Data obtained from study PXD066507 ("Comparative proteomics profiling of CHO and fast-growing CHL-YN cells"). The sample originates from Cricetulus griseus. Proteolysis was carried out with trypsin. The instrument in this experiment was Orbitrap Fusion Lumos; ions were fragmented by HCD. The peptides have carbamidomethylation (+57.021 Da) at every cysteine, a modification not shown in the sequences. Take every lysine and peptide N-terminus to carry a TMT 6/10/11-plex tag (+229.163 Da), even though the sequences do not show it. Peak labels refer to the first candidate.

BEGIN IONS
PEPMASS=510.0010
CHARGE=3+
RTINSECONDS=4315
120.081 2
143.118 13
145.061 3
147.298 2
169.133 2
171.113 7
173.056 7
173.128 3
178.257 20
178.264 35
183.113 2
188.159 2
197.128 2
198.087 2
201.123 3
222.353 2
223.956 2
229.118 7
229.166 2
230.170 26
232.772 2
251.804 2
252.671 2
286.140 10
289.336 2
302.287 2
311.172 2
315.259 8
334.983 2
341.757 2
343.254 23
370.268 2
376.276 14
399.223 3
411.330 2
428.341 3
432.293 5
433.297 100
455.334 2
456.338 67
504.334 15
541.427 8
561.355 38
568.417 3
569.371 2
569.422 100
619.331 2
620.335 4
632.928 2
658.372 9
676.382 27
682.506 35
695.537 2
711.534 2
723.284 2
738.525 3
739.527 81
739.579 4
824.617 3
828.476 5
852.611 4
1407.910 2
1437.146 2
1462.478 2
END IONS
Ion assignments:
376.276 y1
433.297 y2
504.334 y3
252.671 y3^2+
561.355 y4
676.382 y5
343.254 b1
456.338 b2
569.422 b3
682.506 b4
739.527 b5
852.611 b6
658.372 y5-H2O
828.476 y7-H2O
315.259 a1
428.341 a2
541.427 a3
711.534 a5
824.617 a6
143.118 internal-LG-CO
145.061 internal-DG-CO
171.113 internal-LG
173.056 internal-DG
201.123 internal-LD-CO
229.118 internal-LD
286.140 internal-GLD
399.223 internal-LGLD
230.170 intact tag
What it could be: {"ILILGLDGAGK": "confident"}
Monoisotopic mass: 1526.9802 Da; Intensity explained: 83%; Bond coverage: 10 of 10; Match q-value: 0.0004; Measured neutral mass: 1526.981 Da